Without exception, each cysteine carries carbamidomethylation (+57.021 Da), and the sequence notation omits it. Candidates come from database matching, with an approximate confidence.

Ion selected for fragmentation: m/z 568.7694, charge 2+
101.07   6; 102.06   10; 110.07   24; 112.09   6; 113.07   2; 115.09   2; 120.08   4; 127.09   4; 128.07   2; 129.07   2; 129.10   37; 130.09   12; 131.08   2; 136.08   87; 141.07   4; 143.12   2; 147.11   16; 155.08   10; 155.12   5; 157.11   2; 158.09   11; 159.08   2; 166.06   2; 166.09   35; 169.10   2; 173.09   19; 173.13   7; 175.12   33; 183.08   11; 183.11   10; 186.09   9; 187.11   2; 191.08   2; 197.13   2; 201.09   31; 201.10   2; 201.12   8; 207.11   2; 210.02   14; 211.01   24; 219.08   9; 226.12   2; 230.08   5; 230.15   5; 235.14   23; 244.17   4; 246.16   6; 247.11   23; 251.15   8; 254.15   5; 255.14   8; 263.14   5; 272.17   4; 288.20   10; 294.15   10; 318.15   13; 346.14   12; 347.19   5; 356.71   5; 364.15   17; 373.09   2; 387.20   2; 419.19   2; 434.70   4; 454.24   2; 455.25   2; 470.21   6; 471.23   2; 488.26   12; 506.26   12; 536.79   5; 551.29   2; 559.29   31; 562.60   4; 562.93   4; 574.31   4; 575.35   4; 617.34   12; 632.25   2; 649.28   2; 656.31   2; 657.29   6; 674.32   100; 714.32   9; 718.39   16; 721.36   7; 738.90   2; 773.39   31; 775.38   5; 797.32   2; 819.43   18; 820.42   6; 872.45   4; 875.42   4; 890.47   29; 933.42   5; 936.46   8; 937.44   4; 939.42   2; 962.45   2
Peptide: EAYVN[+0.9840]ANQAR
Certainty: near certain, 99%
Modified residues: deamidation on N5 | Explained intensity: 47% | Bond coverage: 7 of 9 | Protein: Mini-chromosome maintenance complex-binding protein (MCMBP, Q9BTE3) | Residues: 143-152 | Neutral mass: 1135.524 Da
Peak annotations: 101.07 = Q immonium, 102.06 = a1, 112.09 = R-NH3 immonium, 136.08 = Y immonium, 157.11 = y1-H2O, 158.09 = y1-NH3, 173.09 = a2, 175.12 = y1, 183.08 = b2-H2O, 186.09 = internal-AN, 201.09 = b2, 235.14 = internal-YV-CO, 246.16 = y2, 263.14 = internal-YV, 346.14 = b3-H2O, 364.15 = b3, 387.20 = y7^2, 471.23 = y4-NH3, 488.26 = y4, 559.29 = y5, 632.25 = b6-NH3, 649.28 = b6, 657.29 = y6-NH3, 674.32 = y6, 773.39 = y7, 936.46 = y8
Another precursor seems to contribute: VM[+15.9949]ATTGGTNLR (2+, m/z 568.79): 247.11 = b2, 288.20 = y2, 318.15 = b3, 419.19 = b4, 617.34 = y6, 718.39 = y7, 819.43 = y8, 890.47 = y9

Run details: The sample originates from Homo sapiens. Experimental condition: strain: primary erythroid progenitor (CFU-E) cells; material: whole cell lysate; clinical group: healthy donor; treatment: unstimulated, growth factor deprived; method: label-free LC-MS/MS, Q Exactive. The protease here was trypsin. The fragments were produced by HCD.